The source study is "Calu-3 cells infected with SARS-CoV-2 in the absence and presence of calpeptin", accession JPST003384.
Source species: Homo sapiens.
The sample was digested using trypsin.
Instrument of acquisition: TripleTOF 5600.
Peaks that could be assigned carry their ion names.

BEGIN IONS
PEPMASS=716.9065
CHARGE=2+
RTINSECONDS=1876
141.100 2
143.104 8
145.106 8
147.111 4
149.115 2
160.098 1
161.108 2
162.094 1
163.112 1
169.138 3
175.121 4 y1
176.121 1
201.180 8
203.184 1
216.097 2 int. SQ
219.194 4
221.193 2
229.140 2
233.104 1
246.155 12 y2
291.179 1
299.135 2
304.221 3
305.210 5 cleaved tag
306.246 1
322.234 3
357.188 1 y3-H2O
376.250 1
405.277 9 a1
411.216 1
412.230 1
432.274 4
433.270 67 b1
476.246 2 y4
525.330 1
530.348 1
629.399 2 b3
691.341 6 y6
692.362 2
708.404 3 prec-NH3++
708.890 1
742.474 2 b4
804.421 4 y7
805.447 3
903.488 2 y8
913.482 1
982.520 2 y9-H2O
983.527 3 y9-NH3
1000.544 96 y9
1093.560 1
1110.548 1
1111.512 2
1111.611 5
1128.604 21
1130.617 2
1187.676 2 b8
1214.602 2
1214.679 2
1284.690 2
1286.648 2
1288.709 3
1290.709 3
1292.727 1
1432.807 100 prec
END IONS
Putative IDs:
* [iTRAQ8plex]-QPVLSQTEAR | confident
Mods: an iTRAQ 8-plex tag on the N-terminus
Elemental formula: C54[13C]7H105N18[15N]O20
Theoretical neutral mass: 1431.7988 Da
Cleavages seen: 7 of 9
Organism: Homo sapiens
Residues whose order the peaks leave open: S5-Q6, T7-E8